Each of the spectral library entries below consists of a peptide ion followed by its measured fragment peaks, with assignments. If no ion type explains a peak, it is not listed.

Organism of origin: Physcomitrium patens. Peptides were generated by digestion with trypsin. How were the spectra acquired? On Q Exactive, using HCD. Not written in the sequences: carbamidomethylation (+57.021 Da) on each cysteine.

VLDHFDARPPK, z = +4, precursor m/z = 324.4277
110.0715 : 59% imm(H)
120.0809 : 86% imm(F)
129.1022 : 43% y1-H2O
130.0863 : 39% y1-NH3
147.1127 : 100% y1
244.1662 : 10% y2
284.6812 : 48% y5++
341.2177 : 19% y3
399.2062 : 27% y10+++
415.7271 : 12% y7++
484.2527 : 10% y8++
568.3552 : 12% y5
683.3848 : 10% y6
830.4481 : 20% y7
Conf.: 0.99

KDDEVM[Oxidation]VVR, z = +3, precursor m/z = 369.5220
102.0553 : 23% imm(E)
112.0874 : 12% imm(R-NH3)
158.0923 : 12% y1-NH3
171.0762 : 23% b3-H2O++
175.1189 : 100% y1
244.1292 : 14% b2
257.1605 : 18% y2-NH3
274.1871 : 59% y2
359.1544 : 20% b3
373.2558 : 92% y3
456.2932 : 74% y4-CH4SO
488.1971 : 35% b4
520.2853 : 34% y4
559.2748 : 12% a5
569.2559 : 13% b5-H2O
587.2676 : 39% b5
Conf.: 0.99